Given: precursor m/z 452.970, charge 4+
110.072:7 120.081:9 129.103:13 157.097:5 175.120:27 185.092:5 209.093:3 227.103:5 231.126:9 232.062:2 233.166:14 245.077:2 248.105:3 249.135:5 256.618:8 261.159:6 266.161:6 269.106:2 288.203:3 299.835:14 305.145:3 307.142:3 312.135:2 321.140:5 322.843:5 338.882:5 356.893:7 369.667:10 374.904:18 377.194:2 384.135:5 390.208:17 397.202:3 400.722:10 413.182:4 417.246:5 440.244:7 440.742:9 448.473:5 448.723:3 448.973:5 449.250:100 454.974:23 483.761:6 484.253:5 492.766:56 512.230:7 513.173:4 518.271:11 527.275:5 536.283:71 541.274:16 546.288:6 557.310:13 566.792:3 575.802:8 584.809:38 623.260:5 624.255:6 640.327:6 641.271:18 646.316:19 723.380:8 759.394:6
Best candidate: KHMDEPSSPSRPGLDR, probability 0.90
Mods: none
Molecular formula: C74H121N25O26S
Theoretical neutral mass: 1807.8635 Da
Intensity explained: 72%
Cleavages seen: 10 of 15
Protein match: Membrane-anchored junction protein (MAJIN, Q3KP22)
Location: 65-80
Neutral mass: 1807.851 Da
Order not shown by the fragments: K1-H2, S10-R11, P12-D15
Peak labels: immonium H at 110.072, PS-CO internal at 157.097, y1 at 175.120, PS internal at 185.092, EP-H2O internal at 209.093, EP internal at 227.103, DE internal at 245.077, b4-NH3²⁺ at 248.105, b2-NH3 at 249.135, b4²⁺ at 256.618, b2 at 266.161, HM internal at 269.106, y8³⁺ at 299.835, b5-H2O²⁺ at 312.135, b5²⁺ at 321.140, b6²⁺ at 369.667, HMD internal at 384.135, y11³⁺ at 390.208, b3 at 397.202, y7²⁺ at 400.722, b7²⁺ at 413.182, y8-H2O²⁺ at 440.244, y8-NH3²⁺ at 440.742, parent-H2O⁴⁺ at 448.473, parent-NH3⁴⁺ at 448.723, parent-NH3⁴⁺+i at 448.973, y8²⁺ at 449.250, y9-H2O²⁺ at 483.761, y9-NH3²⁺ at 484.253, y9²⁺ at 492.766, b4 at 512.230, HMDE internal at 513.173, y10-H2O²⁺ at 527.275, y10²⁺ at 536.283, y5 at 557.310, y11-H2O²⁺ at 575.802, y11²⁺ at 584.809, b5-H2O at 623.260, y12-H2O²⁺ at 640.327, b5 at 641.271

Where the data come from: Source species: Homo sapiens. Proteins were proteolysed with trypsin. Spectra were acquired by HCD fragmentation.